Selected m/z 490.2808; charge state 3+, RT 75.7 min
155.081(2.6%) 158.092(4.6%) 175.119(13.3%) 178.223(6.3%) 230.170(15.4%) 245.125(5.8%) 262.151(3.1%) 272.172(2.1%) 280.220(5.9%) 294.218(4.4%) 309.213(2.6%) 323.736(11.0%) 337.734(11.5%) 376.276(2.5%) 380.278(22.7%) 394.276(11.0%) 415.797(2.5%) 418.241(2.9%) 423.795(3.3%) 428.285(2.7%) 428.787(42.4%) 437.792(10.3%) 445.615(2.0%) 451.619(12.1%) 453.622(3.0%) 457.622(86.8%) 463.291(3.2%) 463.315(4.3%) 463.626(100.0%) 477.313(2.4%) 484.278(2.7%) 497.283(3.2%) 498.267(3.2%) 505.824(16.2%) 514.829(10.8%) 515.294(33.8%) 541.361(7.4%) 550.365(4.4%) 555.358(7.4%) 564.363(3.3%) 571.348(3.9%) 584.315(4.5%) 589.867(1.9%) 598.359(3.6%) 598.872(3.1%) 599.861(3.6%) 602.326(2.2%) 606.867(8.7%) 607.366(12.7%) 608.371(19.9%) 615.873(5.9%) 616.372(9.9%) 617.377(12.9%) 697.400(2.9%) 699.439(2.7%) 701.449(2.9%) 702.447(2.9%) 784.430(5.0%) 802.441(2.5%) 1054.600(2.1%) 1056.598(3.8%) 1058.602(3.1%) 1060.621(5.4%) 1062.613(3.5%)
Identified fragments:
175.12 y1
262.15 y2
418.24 y4
515.29 y5
294.22 b1++
337.73 b2++
394.28 b3++
158.09 y1-NH3
245.13 y2-NH3
497.28 y5-H2O
498.27 y5-NH3
584.32 y6-H3PO4
697.40 y7-H3PO4
784.43 y8-H3PO4
428.79 b4-H3PO4++
477.31 b5-H3PO4++
505.82 b6-H3PO4++
555.36 b7-H3PO4++
598.87 b8-H3PO4++
457.62 precursor-H3PO4+++
484.28 precursor-H2O+++
155.08 internal PG
230.17 whole tag
Proposed peptide: (tmt)-K(tmt)SLS(ph)PGVSR
Confidence in the match: confident
Modified residues: a TMT 6/10/11-plex tag on the N-terminus, a TMT 6/10/11-plex tag on K1 and phosphorylation on S4 | Theoretical neutral mass: 1467.8216 Da | Mass error: -0.7 ppm | Intensity explained: 46% | Bonds covered: 7 of 8 | Protein's organism: Mus musculus | Measured neutral mass: 1467.821 Da

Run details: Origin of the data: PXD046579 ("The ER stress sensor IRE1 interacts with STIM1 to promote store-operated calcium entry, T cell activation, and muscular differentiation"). The origin of the sample is Mus musculus. Conditions of this sample: strain: mouse embryonic fibroblasts; material: cells; medium: 25 mM glucose medium; extract: Fe-NTA phosphopeptide enrichment; mixed genotypes: IRE1 knockout and IRE1 knockout with IRE1-HA re-expression. The proteins had been digested by trypsin. Recorded with HCD fragmentation (instrument: Orbitrap Fusion Lumos).